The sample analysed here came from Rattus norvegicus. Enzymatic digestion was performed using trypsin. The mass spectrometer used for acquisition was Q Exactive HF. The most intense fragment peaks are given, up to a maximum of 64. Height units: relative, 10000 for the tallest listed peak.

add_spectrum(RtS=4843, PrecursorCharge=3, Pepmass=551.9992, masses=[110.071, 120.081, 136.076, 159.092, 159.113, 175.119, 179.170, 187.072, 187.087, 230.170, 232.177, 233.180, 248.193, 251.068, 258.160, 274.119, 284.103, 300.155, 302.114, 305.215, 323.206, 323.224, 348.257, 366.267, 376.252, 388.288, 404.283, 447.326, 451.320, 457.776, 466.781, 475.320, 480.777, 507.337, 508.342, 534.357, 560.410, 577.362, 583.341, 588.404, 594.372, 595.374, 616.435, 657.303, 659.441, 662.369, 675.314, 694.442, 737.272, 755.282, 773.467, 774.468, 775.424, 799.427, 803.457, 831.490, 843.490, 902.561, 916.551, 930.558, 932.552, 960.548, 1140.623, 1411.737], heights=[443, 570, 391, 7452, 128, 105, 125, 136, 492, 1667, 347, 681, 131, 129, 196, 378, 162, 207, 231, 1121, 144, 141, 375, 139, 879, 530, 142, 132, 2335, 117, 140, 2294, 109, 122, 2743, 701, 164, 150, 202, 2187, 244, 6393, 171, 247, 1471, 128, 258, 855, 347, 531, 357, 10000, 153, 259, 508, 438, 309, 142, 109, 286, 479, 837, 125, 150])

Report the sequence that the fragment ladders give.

The 3+ precursor ion, m/z 551.9992, has neutral mass 1652.976 Da.

For the y series, read from the C-terminus and start from water plus a proton (19.018):
y1 451.320: +432.302 = K(+304.21)
y2 508.342: +57.022 = G
y3 595.374: +87.032 = S
y4 694.442: +99.068 = V
Mass difference, last y ion to MH+: 959.54 = residues not identified by this step

We read the b series from the N-terminus, starting from a proton (1.007):
b1 376.252: +375.245 = A with the terminal +304.21
b2 475.320: +99.068 = V
b3 588.404: +113.084 = L/I
b4 659.441: +71.037 = A
b5 774.468: +115.027 = D
b6 960.548: +186.080 = W

The peptide that matches is (+304.21)-AVLADWVSGK(+304.21), with a calculated mass of 1652.975 Da. Note that the steps do not separate L from I.

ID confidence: very strong, 99%
Peaks accounted for: y1 451.320, y2 508.342, y3 595.374, y4 694.442, b1 376.252, b2 475.320, b3 588.404, b4 659.441, b5 774.468, b6 960.548, y3-H2O 577.362, a1 348.257, a2 447.326, a3 560.410, a6 932.552, int AD 187.072, int DW-CO 274.119, int LAD 300.155, int DW 302.114, Imm-W 159.092, intact tag 305.215